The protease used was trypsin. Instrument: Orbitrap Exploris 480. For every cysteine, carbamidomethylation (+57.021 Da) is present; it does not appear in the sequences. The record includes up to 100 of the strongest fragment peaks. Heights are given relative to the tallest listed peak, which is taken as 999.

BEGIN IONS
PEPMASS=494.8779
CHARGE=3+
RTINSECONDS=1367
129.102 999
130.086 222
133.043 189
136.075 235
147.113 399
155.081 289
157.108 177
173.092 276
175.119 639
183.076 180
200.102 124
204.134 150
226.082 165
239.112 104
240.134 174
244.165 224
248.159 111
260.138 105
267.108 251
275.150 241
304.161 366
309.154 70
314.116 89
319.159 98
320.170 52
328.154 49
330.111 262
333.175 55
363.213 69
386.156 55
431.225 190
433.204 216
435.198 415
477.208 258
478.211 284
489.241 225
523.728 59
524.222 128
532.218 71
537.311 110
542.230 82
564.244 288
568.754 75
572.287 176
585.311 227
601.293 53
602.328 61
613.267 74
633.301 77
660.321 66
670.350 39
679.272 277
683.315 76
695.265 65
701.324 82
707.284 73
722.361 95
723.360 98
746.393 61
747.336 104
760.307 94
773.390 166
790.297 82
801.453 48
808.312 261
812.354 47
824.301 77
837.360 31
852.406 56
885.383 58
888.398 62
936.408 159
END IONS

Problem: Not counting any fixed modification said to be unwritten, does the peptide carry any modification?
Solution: Yes. The peptide carries the following: oxidation on M3.

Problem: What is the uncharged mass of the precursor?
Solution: Multiplying (m/z − 1.00728) by 3 gives a neutral mass of 1481.612 Da.

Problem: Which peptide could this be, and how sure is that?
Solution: EAM(+15.99)AQKEDMEER
Est. probability: 0.99

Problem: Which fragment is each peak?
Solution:
m/z 157.11: y1-H2O
m/z 173.09: a2
m/z 175.12: y1
m/z 183.08: b2-H2O
m/z 304.16: y2
m/z 330.11: b3-H2O
m/z 433.20: y3
m/z 523.73: y8-H2O^2
m/z 524.22: y8-NH3^2
m/z 564.24: y4
m/z 679.27: y5
m/z 790.30: y6-H2O
m/z 808.31: y6
m/z 936.41: y7

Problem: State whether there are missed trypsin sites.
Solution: The number of missed sites is 1: after K6.

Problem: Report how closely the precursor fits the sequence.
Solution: Calculation gives m/z 494.8782, hence an error of -0.5 ppm.

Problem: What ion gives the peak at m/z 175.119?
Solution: m/z 175.119: y1, the last residue (R), charge 1+.

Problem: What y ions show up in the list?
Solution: y1, y2, y3, y4, y5, y6 and y7.